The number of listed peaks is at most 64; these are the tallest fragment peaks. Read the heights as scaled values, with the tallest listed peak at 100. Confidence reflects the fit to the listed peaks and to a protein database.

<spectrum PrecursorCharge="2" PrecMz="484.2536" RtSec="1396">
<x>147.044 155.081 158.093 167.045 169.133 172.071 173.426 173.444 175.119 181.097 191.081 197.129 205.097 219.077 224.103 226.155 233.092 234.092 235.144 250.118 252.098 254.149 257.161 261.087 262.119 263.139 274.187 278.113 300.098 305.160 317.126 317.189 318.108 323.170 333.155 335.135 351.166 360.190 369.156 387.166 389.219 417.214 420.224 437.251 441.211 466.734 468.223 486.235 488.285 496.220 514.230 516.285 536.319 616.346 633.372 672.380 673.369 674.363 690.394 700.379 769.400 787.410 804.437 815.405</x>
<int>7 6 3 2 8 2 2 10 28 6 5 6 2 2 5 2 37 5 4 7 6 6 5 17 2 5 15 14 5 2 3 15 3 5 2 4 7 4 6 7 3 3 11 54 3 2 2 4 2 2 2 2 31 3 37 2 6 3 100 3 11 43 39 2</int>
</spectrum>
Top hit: YNGPVYVR (99%)
Modifications: none; Precursor error: +0.3 ppm; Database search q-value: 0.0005; Organism: Clostridioides difficile; Order taken from the database: none
Peaks accounted for: 155.081: internal GP, 158.093: y1-NH3, 169.133: internal PV-CO, 172.071: internal NG, 175.119: y1, 197.129: internal PV, 235.144: internal VY-CO, 250.118: a2, 254.149: internal GPV, 257.161: y2-NH3, 261.087: b2-NH3, 263.139: internal VY, 274.187: y2, 278.113: b2, 317.126: b3-H2O, 317.189: y5++, 318.108: b3-NH3, 335.135: b3, 360.190: internal PVY, 417.214: internal GPVY, 420.224: y3-NH3, 437.251: y3, 514.230: b5-NH3, 536.319: y4, 616.346: y5-NH3, 633.372: y5, 673.369: y6-NH3, 690.394: y6, 787.410: y7-NH3, 804.437: y7

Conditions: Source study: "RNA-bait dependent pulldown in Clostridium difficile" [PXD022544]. Derived from Clostridioides difficile 630. Sample details: strain: 630; material: cell lysate; extract: RNA-bait pull-down eluate (streptavidin beads). enzyme=trypsin. Fragmentation: HCD; instrument: Orbitrap Fusion.